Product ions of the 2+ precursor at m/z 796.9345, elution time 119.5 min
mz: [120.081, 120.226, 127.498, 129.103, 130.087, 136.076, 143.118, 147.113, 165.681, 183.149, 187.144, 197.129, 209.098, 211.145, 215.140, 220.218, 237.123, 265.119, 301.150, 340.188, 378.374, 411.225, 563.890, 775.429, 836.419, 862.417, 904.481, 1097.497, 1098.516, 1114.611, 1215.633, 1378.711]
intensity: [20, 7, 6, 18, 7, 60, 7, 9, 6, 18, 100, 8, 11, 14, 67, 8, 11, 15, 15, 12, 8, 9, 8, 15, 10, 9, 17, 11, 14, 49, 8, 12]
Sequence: TLYTPLEAMELALK
Posterior probability: 90%
Molecular formula: C73H121N15O22S | Monoisotopic mass: 1591.8531 Da | Error: +0.8 ppm | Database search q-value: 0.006 | Observed mass: 1591.854 Da
Annotated peaks: 187.14 -> a2+ | 215.14 -> b2+ | 136.08 -> Y immonium | 1114.61 -> y10+ | 183.15 -> int. PL-CO | 129.10 -> y1-H2O+ | 904.48 -> y8+ | 775.43 -> y7+ | 265.12 -> int. YT | 211.15 -> int. PL | 1378.71 -> y12+ | 340.19 -> int. PLE | 237.12 -> int. YT-CO | 411.23 -> int. PLEA | 147.11 -> y1+ | 197.13 -> b2-H2O+ | 130.09 -> y1-NH3+

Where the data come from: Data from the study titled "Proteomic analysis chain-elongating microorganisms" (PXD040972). Conditions of this sample: organism: Clostridium kluyveri-dominated enrichment culture; material: cell pellet; medium: mineral medium. Peptides were generated by digestion with trypsin. Acquisition details: instrument Q Exactive, fragmentation HCD.